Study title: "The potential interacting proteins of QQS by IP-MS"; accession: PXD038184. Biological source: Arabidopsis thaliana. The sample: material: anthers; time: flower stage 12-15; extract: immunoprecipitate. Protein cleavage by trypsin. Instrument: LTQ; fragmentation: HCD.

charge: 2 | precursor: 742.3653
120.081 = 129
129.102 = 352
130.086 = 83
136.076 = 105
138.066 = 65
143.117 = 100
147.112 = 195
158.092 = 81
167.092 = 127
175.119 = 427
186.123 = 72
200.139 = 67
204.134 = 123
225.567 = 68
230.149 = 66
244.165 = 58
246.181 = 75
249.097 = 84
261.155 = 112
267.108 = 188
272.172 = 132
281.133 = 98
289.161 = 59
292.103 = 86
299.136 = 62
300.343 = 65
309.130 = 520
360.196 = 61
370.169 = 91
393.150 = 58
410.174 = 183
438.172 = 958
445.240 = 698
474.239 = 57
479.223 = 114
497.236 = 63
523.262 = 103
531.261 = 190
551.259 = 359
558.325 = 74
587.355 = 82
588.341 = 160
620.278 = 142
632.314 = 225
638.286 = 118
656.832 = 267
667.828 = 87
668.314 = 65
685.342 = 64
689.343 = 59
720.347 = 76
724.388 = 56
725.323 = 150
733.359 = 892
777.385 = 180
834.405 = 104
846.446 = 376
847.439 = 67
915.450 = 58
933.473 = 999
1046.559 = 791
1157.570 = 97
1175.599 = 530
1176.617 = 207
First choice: [Carbamidomethyl]-GGHELSLTTGNAGGR
Match confidence: 90%
Molecular formula: C59H98N22O23 | Mass error: -1.0 ppm | Share of listed intensity explained: 64% | Bond coverage: 13 of 14 | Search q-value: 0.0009 | Measured neutral mass: 1482.716 Da | Stretches of unproven order: none
Ion assignments: y1 at 175.119; y3 at 289.161; y4 at 360.196; y5 at 474.239; y6 at 531.261; y7 at 632.314; y8 at 733.359; y9 at 846.446; y10 at 933.473; y11 at 1046.559; y12 at 1175.599; y13 2+ at 656.832; y14 2+ at 685.342; b3 at 309.130; b4 at 438.172; b5 at 551.259; b6 at 638.286; y1-NH3 at 158.092; y10-H2O at 915.450; y12-H2O at 1157.570; b6-H2O at 620.278; b8-H2O at 834.405; a3 at 281.133; a4 at 410.174; a5 at 523.262; int HE-H2O at 249.097; int HE at 267.108